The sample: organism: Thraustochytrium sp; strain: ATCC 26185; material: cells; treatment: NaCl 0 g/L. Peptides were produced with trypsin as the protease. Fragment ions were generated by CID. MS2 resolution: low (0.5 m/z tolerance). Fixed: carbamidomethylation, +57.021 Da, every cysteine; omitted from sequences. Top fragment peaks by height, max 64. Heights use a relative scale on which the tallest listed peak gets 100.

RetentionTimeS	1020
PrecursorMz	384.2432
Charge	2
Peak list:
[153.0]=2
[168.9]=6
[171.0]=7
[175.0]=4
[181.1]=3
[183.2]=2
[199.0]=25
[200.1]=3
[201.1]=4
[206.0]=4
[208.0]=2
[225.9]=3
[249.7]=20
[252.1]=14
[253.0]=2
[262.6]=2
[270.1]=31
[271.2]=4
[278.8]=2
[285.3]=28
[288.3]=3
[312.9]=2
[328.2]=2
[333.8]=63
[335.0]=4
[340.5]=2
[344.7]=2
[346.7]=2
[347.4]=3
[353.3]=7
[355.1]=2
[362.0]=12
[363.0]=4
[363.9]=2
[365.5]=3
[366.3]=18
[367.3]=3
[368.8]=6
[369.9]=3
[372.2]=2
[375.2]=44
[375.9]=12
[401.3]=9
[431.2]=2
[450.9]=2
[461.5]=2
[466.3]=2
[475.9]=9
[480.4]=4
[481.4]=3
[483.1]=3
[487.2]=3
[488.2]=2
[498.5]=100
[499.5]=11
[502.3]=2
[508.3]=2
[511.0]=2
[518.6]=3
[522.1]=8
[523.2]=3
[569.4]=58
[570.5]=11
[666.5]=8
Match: TPAPILR, 99%
Modified residues: none; Molecular formula: C35H62N10O9; Error: +2.2 ppm; Explained intensity: 70%; Bonds covered: 6 of 6; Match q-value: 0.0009
Assigned peaks: 175.0 is y1 | 181.1 is b2-H2O | 199.0 is b2 | 249.7 is y4++ | 252.1 is b3-H2O | 270.1 is b3 | 285.3 is y5++ | 288.3 is y2 | 333.8 is y6++ | 375.2 is precursor-H2O++ | 401.3 is y3 | 498.5 is y4 | 499.5 is y4 M+1 | 569.4 is y5 | 570.5 is y5 M+1 | 666.5 is y6